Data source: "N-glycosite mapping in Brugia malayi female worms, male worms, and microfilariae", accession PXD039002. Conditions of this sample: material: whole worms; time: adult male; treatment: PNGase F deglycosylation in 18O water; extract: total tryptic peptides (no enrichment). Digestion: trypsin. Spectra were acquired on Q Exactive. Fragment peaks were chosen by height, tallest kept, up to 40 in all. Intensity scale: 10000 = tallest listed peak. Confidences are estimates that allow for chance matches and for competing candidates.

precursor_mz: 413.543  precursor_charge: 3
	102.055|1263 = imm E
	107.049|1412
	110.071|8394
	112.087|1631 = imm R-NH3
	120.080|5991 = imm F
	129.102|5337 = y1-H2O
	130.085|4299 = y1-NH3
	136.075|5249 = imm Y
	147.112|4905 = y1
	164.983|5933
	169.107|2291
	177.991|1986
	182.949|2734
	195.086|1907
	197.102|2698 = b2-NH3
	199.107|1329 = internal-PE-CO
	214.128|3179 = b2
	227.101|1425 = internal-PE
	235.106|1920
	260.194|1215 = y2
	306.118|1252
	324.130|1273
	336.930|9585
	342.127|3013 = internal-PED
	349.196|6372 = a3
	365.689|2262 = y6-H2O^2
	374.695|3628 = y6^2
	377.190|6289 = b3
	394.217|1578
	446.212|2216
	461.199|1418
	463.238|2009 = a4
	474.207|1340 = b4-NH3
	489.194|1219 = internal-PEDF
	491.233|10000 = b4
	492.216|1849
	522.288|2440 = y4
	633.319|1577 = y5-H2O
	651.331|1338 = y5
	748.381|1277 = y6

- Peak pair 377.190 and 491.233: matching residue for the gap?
  The spacing comes out at 114.043. That corresponds to asparagine (N), residue mass 114.043.

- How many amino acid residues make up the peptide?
  It has 10 residues.

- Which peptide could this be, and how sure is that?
  RGYNPEDFIK, probability 99%

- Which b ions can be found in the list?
  b2, b3 and b4.